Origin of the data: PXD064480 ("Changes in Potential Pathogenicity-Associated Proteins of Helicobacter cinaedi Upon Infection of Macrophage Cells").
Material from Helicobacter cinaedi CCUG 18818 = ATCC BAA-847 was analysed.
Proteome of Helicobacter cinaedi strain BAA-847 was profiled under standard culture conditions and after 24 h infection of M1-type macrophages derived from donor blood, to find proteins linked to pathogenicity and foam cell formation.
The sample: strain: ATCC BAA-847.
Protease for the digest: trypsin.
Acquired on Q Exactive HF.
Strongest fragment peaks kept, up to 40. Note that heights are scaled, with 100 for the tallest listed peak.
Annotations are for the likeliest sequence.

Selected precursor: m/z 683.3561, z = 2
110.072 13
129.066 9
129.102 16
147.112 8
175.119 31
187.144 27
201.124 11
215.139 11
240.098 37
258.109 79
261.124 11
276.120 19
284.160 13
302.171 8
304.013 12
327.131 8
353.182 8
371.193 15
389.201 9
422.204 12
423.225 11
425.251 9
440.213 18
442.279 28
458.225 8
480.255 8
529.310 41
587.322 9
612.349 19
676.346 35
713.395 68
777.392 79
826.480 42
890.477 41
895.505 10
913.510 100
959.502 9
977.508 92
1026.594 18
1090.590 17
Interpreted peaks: 175.119 -> y1, 442.279 -> y4, 529.310 -> y5, 676.346 -> y6, 777.392 -> y7, 890.477 -> y8, 977.508 -> y9, 1090.590 -> y10, 276.120 -> b3, 389.201 -> b4, 425.251 -> y4-17, 612.349 -> y6-64, 713.395 -> y7-64, 826.480 -> y8-64, 913.510 -> y9-64, 959.502 -> y9-18, 480.255 -> y9-18^2, 1026.594 -> y10-64, 587.322 -> y11-18^2, 258.109 -> b3-18, 371.193 -> b4-18, 458.225 -> b5-18, 187.144 -> internal TL-28, 201.124 -> internal LS, 215.139 -> internal TL, 284.160 -> internal STL-18, 302.171 -> internal STL
Possible peptides: {"SSTLSLTM(+15.99)SPAVR": "near certain"}
Mods: oxidation on M8; Chemical formula: C56H100N16O21S; Calculated monoisotopic mass: 1364.6970 Da; Error: +0.5 ppm; Share of listed intensity explained: 83%; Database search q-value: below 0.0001; Species: Helicobacter cinaedi; Observed mass: 1364.698 Da; Residues whose order the peaks leave open: S1-T3, P10-V12